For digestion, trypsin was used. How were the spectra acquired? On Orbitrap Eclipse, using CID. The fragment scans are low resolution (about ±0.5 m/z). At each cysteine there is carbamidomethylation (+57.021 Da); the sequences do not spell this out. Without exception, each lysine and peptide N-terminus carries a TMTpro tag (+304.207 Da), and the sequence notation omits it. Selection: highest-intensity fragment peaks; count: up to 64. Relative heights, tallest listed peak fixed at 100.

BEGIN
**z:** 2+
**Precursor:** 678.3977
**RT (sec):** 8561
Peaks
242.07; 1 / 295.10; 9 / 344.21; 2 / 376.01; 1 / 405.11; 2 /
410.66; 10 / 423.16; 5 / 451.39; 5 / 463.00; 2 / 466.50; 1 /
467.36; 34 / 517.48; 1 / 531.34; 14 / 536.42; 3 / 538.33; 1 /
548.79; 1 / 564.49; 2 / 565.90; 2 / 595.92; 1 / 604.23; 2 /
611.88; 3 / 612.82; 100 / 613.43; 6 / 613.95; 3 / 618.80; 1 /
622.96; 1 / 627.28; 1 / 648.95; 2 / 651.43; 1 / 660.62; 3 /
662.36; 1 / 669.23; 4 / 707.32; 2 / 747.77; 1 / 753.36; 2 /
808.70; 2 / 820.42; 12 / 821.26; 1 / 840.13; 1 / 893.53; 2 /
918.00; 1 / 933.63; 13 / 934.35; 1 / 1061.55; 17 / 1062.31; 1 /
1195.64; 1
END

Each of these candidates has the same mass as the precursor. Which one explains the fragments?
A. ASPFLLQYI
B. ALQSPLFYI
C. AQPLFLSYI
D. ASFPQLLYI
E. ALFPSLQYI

A, that is, ASPFLLQYI.

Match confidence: 0.99
Fragment ions: b7 at 1061.55, b6 at 933.63, b5 at 820.42, y2 at 295.10, y3 at 423.16, precursor-H2O++ at 669.23, y4 at 536.42, y7 at 893.53, b5 iso1 at 821.26